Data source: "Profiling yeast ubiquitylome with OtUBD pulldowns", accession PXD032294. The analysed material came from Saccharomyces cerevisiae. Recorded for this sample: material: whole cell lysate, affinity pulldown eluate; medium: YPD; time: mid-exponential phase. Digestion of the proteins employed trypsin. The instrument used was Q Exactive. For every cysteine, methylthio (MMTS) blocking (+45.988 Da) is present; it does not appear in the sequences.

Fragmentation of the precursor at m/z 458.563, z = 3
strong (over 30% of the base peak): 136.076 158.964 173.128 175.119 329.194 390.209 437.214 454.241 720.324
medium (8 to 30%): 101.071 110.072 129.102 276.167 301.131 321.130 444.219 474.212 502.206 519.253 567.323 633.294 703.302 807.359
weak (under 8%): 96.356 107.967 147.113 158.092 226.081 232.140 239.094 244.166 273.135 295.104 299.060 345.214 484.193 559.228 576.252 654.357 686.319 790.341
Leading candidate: KPNNLSSNENTR
Assignment confidence: 99%
PTMs: none | Calculated monoisotopic mass: 1372.6695 Da | Matched intensity: 40% | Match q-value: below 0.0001 | Precursor neutral mass: 1372.667 Da
Labelled peaks: 158.092 -> y1-17, 175.119 -> y1, 276.167 -> y2, 390.209 -> y3, 437.214 -> b4-17, 454.241 -> b4, 519.253 -> y4, 567.323 -> b5, 633.294 -> y5, 654.357 -> b6, 703.302 -> y6-17, 720.324 -> y6, 807.359 -> y7
Another precursor seems to contribute: HGGSYGQNQDPGR/3 at m/z 458.20, with 232.140 -> y2, 329.194 -> y3, 444.219 -> y4, 502.206 -> b5, 559.228 -> b6, 686.319 -> y6